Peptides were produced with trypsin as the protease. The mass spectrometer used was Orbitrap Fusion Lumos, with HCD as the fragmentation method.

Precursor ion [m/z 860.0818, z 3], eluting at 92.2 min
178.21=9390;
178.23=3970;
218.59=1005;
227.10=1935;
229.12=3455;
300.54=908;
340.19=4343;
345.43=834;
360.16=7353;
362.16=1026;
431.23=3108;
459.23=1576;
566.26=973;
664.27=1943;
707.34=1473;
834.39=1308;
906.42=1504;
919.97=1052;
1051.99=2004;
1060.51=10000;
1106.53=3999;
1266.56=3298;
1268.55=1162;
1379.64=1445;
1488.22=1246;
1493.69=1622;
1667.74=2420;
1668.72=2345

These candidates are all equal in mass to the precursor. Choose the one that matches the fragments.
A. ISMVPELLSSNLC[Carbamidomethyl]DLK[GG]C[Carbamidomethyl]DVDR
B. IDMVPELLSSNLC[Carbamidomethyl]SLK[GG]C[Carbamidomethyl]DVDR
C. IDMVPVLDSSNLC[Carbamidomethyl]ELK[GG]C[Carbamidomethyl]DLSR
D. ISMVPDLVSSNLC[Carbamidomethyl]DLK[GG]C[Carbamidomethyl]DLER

Choose B, IDMVPELLSSNLC[Carbamidomethyl]SLK[GG]C[Carbamidomethyl]DVDR. How many b and y ions does each candidate match? 3 for A, 12 for B, 4 for C and 1 for D.

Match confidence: 0.99
Assigned peaks: 227.10 is internal PE, 229.12 is b2, 340.19 is internal PEL, 360.16 is b3, 431.23 is a4, 459.23 is b4, 664.27 is y5, 834.39 is y13^2+, 906.42 is y6, 1051.99 is y17-17^2+, 1060.51 is y17^2+, 1106.53 is y8, 1266.56 is y9, 1379.64 is y10, 1493.69 is y11, 1667.74 is y13